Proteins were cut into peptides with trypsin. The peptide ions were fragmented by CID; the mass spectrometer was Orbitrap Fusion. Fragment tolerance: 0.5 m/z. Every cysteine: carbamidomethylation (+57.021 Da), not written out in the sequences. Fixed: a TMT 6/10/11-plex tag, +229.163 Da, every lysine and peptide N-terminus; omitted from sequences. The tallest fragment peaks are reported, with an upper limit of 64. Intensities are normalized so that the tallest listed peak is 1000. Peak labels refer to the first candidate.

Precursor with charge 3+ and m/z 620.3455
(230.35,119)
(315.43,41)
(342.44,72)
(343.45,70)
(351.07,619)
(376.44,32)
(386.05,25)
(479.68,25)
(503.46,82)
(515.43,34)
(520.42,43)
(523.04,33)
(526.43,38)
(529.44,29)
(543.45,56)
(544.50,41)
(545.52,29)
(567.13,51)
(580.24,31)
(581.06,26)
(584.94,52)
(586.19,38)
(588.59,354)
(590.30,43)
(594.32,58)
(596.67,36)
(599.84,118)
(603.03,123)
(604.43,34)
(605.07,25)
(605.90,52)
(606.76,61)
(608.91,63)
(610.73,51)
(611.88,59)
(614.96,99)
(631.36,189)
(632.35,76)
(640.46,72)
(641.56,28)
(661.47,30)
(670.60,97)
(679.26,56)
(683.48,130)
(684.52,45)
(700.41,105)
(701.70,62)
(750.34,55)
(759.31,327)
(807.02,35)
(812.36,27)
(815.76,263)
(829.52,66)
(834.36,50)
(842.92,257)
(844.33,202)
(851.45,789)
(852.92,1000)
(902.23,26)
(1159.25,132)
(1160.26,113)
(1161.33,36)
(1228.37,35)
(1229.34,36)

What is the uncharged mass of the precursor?
The calculation (m/z − 1.00728) × 3 returns 1858.015 Da.

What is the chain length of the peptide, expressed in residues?
12 residues in total.

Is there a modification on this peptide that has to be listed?
No, nothing to report.

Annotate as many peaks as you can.
700.41 = y4 | 351.07 = y4(2+) | 829.52 = y5 +E | 523.04 = y7(2+) +SQ | 614.96 = y9(2+) +PS | 759.31 = y11(2+) +CQ | 503.46 = b2 +LC | 631.36 = b3 +Q | 842.92 = b11(2+) | 683.48 = y4-17 | 632.35 = b3 M+1 | 684.52 = y4-17 M+1

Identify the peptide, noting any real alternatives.
LCQPSSQEPAKR
Certainty: very strong

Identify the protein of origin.
Nucleolar pre-ribosomal-associated protein 1 (URB1, O60287), residues 1899 to 1910.